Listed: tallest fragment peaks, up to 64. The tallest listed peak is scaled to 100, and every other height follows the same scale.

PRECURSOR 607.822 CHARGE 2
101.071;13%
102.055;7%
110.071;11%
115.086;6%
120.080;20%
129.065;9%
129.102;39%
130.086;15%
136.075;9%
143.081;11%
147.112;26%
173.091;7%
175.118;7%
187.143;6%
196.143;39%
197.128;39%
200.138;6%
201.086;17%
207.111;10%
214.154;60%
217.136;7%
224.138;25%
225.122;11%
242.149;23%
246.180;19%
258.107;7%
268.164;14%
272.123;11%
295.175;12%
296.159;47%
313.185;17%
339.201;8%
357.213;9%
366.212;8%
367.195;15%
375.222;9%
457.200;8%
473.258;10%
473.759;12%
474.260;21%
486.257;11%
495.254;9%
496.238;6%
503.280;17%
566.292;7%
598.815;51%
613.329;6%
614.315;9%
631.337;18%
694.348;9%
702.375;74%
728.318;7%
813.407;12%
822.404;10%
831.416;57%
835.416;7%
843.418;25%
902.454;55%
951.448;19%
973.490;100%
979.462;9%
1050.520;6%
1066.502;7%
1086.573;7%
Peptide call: QLAAEAQQEVK 99%
Elemental formula: C51H87N15O19
Monoisotopic mass: 1213.6303 Da
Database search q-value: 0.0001
From protein: Ribonuclease E (rne, Q9KQG8)
Taxon: Vibrio cholerae
Matched peaks:
ion	m/z
y(9)	973.490
y(6)	702.375
a(2)	214.154
y(7)	831.416
y(8)	902.454
prec-H2O²⁺	598.815
b(3)-NH3	296.159
y(1)-H2O	129.102
y(1)	147.112
b(2)-H2O	224.138
b(2)	242.149
b(9)-H2O	951.448
y(2)	246.180
y(5)	631.337
int AE	201.086
b(3)	313.185
y(4)	503.280
y(1)-NH3	130.086
b(4)-NH3	367.195
a(1)	101.071
y(7)-H2O	813.407
b(3)-H2O	295.175
y(4)-NH3	486.257
int AAE	272.123
b(2)-NH3	225.122
int AA	143.081
b(8)-H2O	822.404
b(5)-H2O	495.254
y(3)	375.222
y(5)-NH3	614.315
b(7)-H2O	694.348
y(3)-H2O	357.213
int EAQQ	457.200
b(4)-H2O	366.212
y(10)	1086.573
b(6)-H2O	566.292
int QE	258.107
E immonium	102.055
int AE-CO	173.091
int AA-CO	115.086
b(10)-H2O	1050.520
b(5)-NH3	496.238
y(5)-H2O	613.329

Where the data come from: Species of origin: Vibrio cholerae O1 biovar El Tor str. N16961. Co-immunoprecipitation proteomics to identify proteins binding the small protein VcdP in Vibrio cholerae. Wild-type cells carrying an empty vector control or a SPA-tagged VcdP over-expression plasmid were pulled down with anti-FLAG antibody, in three replicates each. The sample: material: cell lysate immunoprecipitate; genotype: wild type with SPA-tagged vcdP over-expression plasmid; treatment: anti-FLAG pull-down; medium: LB; time: mid-log phase. Proteins were subjected to digestion with trypsin. Fragmentation by HCD; spectra measured on Q Exactive Plus.